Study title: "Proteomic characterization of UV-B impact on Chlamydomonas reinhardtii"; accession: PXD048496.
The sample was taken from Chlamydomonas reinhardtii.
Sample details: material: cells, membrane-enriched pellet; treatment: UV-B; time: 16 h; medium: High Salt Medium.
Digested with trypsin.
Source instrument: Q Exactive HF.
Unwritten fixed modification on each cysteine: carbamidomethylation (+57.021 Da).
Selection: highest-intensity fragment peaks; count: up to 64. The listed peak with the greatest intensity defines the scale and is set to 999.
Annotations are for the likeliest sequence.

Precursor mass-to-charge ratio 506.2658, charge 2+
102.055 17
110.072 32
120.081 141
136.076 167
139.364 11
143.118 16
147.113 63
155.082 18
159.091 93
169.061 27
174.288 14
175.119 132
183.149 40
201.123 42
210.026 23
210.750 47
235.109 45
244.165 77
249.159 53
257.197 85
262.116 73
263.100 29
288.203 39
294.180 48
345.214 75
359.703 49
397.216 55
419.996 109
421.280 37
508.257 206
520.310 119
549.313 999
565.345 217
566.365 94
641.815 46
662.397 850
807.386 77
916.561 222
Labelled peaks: y1 +R (175.119), y2 +I (288.203), y4 +FN (549.313), y5 +I (662.397), b2-H2O (169.061), a1 (102.055), FN internal (262.116), Imm-F (120.081), Imm-Y (136.076)
Proposed peptide: EGYIFNIR
Match confidence: highly likely, 95%
Could also be: none found
Elemental formula: C47H70N12O13
Precursor mass error: -1.5 ppm
Backbone bonds with an ion: 4 of 7
From protein: Uncharacterized protein (CHLRE_16g666550v5, A8JF62)
Precursor neutral mass: 1010.517 Da